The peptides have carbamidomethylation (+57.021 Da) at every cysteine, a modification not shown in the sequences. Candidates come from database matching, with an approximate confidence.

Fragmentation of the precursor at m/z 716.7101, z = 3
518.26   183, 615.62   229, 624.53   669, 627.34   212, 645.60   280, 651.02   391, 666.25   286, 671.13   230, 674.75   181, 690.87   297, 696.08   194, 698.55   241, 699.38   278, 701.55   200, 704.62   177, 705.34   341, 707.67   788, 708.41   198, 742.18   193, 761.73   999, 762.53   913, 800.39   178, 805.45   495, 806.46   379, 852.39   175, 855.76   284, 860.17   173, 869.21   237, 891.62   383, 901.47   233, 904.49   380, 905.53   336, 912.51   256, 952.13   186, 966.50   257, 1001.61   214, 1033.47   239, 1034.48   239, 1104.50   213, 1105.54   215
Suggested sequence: INALSSDVTPALNSVEVAGYK (90%)
Mods: none
Error: -1.2 ppm
Explained intensity: 26%
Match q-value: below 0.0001
Order not fixed by the main ion series: I1-L4, S5-D7, P10-L12, S14-V15, E16-A18, G19-Y20
Matched peaks:
ion	m/z
y6+	666.25
y8+	852.39
y9+	966.50
y12++	624.53
y13++	674.75
y17++	869.21
b7+	701.55
b8+	800.39
b9+	901.47
b15++	742.18
b18++	891.62
b20++	1001.61

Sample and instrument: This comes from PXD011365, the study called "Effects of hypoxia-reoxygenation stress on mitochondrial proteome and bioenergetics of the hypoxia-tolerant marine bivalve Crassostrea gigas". Species: Magallana gigas. Sample details: material: gill mitochondria; extract: phosphoprotein-enriched mitochondrial proteins. Protease: trypsin. Fragment m/z values are accurate only to about 0.5.